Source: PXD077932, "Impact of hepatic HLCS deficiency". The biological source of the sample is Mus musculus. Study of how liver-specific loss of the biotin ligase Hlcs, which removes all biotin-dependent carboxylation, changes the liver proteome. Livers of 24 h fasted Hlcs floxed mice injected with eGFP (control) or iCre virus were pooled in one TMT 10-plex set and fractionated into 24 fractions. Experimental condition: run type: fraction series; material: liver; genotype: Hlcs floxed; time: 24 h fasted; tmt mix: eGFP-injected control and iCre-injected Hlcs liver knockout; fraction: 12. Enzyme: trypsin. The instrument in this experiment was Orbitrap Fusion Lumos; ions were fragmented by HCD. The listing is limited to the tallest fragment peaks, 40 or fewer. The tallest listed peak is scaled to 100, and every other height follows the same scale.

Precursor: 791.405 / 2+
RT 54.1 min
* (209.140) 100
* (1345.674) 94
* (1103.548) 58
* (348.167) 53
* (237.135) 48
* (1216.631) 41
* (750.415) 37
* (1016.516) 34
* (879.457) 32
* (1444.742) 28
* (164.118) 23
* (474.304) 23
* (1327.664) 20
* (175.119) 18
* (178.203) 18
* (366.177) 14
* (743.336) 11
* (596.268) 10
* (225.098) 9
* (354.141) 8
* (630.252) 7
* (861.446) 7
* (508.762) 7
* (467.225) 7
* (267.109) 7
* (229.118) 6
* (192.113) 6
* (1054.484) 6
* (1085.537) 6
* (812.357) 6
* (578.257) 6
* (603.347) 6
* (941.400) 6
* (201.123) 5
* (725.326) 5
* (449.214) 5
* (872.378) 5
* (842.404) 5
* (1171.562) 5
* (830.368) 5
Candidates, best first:
- HVELSHEFESLVR (0.99)
PTMs: none | Elemental formula: C70H108N20O22 | Backbone bonds with an ion: 10 of 12 | Protein: Aromatic-L-amino-acid decarboxylase (Ddc, O88533) | Residues: 381-393 | Protein's organism: Mus musculus | Order taken from the database: S10-V12
What each peak is:
209.140  a2+
1345.674  y11+
1103.548  y9+
348.167  b3-H2O+
237.135  b2+
1216.631  y10+
750.415  y6+
1016.516  y8+
879.457  y7+
1444.742  y12+
474.304  y4+
1327.664  y11-H2O+
175.119  y1+
366.177  b3+
225.098  internal SH
354.141  internal SHE
861.446  y7-H2O+
508.762  y8++
467.225  internal ELSH
267.109  internal HE
229.118  internal VE
1085.537  y9-H2O+
603.347  y5+
201.123  internal LS